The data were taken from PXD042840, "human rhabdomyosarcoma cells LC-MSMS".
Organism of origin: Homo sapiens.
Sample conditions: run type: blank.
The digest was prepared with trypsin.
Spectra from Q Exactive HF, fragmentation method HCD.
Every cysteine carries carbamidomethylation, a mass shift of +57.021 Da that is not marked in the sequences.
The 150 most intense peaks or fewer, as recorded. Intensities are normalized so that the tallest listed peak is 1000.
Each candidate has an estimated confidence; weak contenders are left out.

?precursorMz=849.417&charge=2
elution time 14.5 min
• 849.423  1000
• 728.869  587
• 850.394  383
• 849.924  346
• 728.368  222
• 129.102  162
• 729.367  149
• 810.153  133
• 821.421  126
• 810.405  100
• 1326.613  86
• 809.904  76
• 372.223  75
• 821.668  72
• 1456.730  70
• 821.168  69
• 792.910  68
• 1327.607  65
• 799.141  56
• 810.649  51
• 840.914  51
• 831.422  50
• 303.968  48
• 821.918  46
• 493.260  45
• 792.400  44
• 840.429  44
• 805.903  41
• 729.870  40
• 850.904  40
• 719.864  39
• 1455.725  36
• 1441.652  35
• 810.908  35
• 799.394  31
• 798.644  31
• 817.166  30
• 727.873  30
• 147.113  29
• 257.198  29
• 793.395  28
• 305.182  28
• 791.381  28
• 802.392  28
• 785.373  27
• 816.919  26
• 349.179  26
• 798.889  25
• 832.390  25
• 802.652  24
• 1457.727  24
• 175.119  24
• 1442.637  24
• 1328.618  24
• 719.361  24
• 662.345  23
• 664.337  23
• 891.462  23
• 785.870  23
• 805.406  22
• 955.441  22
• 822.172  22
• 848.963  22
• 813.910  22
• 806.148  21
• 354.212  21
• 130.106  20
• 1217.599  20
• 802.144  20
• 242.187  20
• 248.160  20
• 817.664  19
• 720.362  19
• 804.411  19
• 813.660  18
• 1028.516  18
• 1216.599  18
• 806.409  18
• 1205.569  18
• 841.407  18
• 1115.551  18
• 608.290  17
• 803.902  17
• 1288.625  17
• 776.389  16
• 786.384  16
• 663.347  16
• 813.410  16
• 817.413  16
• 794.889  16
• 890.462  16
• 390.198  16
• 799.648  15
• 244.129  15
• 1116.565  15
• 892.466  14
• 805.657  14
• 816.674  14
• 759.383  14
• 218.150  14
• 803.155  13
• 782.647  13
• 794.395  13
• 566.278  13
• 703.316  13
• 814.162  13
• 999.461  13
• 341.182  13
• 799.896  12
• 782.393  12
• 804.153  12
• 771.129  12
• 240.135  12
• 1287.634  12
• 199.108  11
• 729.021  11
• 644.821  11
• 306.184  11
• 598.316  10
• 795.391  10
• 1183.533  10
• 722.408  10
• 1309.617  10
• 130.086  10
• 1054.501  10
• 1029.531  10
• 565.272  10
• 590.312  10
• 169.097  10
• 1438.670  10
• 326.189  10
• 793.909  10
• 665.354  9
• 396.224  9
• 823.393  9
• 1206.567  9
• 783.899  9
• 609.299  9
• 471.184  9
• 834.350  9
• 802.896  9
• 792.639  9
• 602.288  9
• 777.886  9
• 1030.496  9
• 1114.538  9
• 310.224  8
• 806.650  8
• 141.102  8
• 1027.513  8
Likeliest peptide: KKDPETYEVDSGTTK (prob. 90%)
Explained intensity: 13%; Bonds covered: 9 of 14; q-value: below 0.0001; Protein match: DNA-directed RNA polymerase I subunit RPA43 (POLR1F, Q3B726); Protein positions: 232-246; Protein's organism: Homo sapiens; Observed mass: 1696.819 Da; Residues the ladder does not order: P4-E5, Y7-V9, S11-T13
Fragment matches: y1-18 (129.102); y1-17 (130.086); y1-18 13C (130.106); y1 (147.113); y2 (248.160); b2 (257.198); b3-18 (354.212); b3 (372.223); y5 (493.260); b5 (598.316); y6 (608.290); y6 13C (609.299); y14^2 (785.373); y14^2 13C (785.870); parent-17^2 (840.914); y9 (999.461); b10 (1205.569); b10 13C (1206.567); y12 (1326.613); y12 13C (1327.607); y12 13C2 (1328.618); y13 (1441.652)